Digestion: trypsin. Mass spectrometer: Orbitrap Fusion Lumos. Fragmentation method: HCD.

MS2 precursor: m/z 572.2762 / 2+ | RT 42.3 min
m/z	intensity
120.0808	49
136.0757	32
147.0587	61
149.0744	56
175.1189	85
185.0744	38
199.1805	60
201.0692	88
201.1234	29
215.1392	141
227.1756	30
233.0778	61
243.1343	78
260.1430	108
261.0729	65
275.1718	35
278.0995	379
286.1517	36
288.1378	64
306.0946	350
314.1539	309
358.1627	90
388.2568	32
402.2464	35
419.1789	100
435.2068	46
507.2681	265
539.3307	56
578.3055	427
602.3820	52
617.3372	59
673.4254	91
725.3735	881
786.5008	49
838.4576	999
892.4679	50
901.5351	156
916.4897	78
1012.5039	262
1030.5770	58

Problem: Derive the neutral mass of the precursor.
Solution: The expression (m/z − 1.00728) × 2 evaluates to 1142.538 Da.

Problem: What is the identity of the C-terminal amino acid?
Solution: Arginine, written R.

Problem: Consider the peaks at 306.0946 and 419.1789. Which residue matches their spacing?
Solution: Measured gap 113.0843 versus residue mass 113.0841: a match to leucine or isoleucine (L/I).

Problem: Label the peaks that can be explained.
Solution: 175.12: y(1) +R | 507.27: y(4) +GFQ | 578.31: y(5) +A | 725.37: y(6) +F | 838.46: y(7) +L | 1012.50: y(8) +C[+71.0371] | 306.09: b(2) +MC[+71.0371] | 419.18: b(3) +L | 286.15: y(2)-NH3 | 278.10: a(2) | 260.14: internal C[+71.0371]L-CO | 288.14: internal C[+71.0371]L | 435.21: internal C[+71.0371]LF | 120.08: F immonium

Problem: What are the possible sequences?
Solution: MC[+71.0371]LFAGFQR
Match probability: 90%
Competing matches: n/a